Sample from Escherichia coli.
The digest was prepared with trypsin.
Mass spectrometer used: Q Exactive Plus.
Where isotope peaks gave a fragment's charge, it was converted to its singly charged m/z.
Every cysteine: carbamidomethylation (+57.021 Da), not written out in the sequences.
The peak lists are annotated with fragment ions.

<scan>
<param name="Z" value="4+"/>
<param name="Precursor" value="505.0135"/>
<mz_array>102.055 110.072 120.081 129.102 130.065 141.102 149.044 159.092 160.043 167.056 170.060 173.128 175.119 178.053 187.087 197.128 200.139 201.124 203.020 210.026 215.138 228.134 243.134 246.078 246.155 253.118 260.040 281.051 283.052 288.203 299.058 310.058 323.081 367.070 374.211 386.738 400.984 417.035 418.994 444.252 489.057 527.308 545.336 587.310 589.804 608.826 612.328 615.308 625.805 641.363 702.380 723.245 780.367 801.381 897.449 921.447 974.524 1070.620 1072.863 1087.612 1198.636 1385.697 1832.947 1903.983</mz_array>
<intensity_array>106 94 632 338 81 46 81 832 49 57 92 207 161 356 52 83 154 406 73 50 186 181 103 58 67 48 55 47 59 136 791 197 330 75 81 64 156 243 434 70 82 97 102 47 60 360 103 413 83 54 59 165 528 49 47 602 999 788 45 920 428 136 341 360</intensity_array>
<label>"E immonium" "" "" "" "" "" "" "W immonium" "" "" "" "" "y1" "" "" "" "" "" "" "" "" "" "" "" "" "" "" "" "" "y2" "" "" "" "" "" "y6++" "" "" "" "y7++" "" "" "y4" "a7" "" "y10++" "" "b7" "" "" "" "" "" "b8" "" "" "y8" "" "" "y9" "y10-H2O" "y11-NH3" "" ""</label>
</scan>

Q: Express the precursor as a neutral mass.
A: From (m/z − 1.00728) × 4 we get 2016.025 Da.

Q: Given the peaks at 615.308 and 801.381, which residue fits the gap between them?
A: Delta = 186.073; match: tryptophan (W) (residue mass 186.079).

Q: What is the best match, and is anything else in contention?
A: SGKVDGAWELSDNLKELR (99%)

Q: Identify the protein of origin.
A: Alpha-2-macroglobulin (yfhM, P76578), residues 108 to 125.